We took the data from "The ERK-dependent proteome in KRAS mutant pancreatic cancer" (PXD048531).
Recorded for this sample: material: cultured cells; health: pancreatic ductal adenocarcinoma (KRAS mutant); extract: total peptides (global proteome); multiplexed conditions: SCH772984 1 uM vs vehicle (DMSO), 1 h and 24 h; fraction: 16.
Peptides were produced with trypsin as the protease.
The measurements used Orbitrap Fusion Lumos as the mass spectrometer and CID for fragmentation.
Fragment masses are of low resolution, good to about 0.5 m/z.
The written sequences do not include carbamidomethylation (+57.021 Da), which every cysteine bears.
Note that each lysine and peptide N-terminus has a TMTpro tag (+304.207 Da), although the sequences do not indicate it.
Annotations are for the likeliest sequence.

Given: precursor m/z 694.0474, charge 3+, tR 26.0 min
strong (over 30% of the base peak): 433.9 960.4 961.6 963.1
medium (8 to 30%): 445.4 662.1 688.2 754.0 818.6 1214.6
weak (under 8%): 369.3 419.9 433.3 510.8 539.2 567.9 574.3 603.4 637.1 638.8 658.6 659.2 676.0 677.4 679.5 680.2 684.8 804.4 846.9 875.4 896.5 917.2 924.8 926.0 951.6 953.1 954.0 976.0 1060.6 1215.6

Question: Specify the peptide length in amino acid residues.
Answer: Its length is 15 residues.

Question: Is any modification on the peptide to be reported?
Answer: No reportable modification.

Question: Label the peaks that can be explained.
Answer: 445.4 y4, 574.3 y5, 804.4 y7, 875.4 y8, 1214.6 y13, 369.3 b1++, 433.9 b2++, 510.8 b4++, 567.9 b6++, 603.4 b7++, 638.8 b8++, 754.0 b10++, 818.6 b11++, 846.9 b12++, 896.5 b13++, 688.2 p-H2O+++, 1215.6 y13 13C

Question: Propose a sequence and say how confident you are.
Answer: KEPGGGAATEEGVNR
Confidence in the match: near certain

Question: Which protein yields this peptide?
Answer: Serine/threonine-protein kinase greatwall (MASTL, Q96GX5), residues 9 to 23.

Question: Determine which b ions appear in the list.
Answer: b1, b2, b4, b6, b7, b8, b10, b11, b12 and b13.

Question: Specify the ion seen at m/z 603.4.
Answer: m/z 603.4, ion b7++, the first 7 residues (KEPGGGA), charge 2+.